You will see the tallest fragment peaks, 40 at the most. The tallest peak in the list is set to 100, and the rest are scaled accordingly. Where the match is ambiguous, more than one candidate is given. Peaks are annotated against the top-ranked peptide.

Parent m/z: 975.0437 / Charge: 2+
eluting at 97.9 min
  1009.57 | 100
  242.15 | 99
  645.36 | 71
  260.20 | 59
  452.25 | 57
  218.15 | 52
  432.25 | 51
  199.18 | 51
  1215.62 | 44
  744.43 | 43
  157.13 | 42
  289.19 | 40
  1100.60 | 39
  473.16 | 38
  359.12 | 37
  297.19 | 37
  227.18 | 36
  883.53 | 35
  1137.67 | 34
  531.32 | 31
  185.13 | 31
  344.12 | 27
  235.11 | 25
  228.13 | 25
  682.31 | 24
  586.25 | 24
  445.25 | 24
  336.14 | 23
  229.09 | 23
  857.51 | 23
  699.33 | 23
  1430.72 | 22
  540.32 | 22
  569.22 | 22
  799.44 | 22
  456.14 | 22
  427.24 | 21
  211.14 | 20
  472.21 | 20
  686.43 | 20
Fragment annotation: 218.15 is y_2+, 289.19 is y_3+, 452.25 is y_4+, 799.44 is y_7+, 1009.57 is y_9+, 1137.67 is y_10+, 227.18 is b_2+, 699.33 is b_6+, 682.31 is b_6-NH3+, 199.18 is a_2+, 344.12 is internal-NND, 359.12 is internal-NDE, 445.25 is internal-PIFS, 472.21 is internal-NDEI, 473.16 is internal-NNDE
Sequence: ILNNDEIKPIFSIYAAK (99%)
Molecular formula: C91H145N21O26
Precursor error: +3.0 ppm
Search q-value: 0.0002
Protein: Ribosome biogenesis GTPase YqeH (yqeH, D5RCM8)
Protein's organism: Fusobacterium nucleatum
Stretches of unproven order: N3-E6, P9-I10, F11-I13, A16-K17

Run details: The sample was obtained from Fusobacterium nucleatum subsp. nucleatum ATCC 23726. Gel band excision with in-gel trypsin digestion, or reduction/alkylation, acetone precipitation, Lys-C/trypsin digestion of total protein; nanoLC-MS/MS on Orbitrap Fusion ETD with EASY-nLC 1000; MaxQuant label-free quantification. Digested with trypsin. Instrument used: Orbitrap Fusion. Fragmentation used: HCD.